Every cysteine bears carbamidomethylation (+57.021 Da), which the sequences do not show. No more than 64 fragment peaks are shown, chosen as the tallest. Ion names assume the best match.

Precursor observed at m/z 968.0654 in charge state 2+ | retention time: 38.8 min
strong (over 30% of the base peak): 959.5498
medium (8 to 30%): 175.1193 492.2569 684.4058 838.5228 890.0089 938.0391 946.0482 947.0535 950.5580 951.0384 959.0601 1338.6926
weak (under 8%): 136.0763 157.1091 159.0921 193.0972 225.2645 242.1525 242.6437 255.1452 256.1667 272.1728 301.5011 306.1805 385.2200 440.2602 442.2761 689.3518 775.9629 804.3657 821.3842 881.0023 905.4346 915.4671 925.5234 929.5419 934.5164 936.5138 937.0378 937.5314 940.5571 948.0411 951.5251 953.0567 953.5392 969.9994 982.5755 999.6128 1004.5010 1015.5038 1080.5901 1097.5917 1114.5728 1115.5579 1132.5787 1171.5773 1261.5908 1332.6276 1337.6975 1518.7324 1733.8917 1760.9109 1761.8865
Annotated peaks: y1 +R at 175.1193, y2 +P at 272.1728, y4 +PA at 440.2602, y8 at 838.5228, y9 +D at 953.5392, y15 2+ at 775.9629, y17 2+ +VE at 890.0089, b3 +RVE at 385.2200, b9 at 982.5755, b10 +D at 1097.5917, b17 2+ at 881.0023, y1-H2O at 157.1091, y2-NH3 at 255.1452, y9-NH3 at 936.5138, b10-NH3 at 1080.5901, precursor-H2O 2+ at 959.0601, precursor-NH3 2+ at 959.5498
Peptide call: RVEASLIGRDVVVTPAPR (confidence 90%)
Mods: none
Molecular formula: C84H147N27O25
Calculated monoisotopic mass: 1934.1061 Da
Intensity explained: 45%
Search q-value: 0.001
Order not fixed by the main ion series: V2-E3, A4-R9, V11-T14, P15-A16

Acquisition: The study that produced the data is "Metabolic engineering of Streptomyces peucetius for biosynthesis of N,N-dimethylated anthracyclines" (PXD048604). In terms of species, the sample is from Streptomyces peucetius subsp. caesius. The proteins underwent trypsin digestion. Spectra were acquired by HCD fragmentation; the instrument was Q Exactive HF.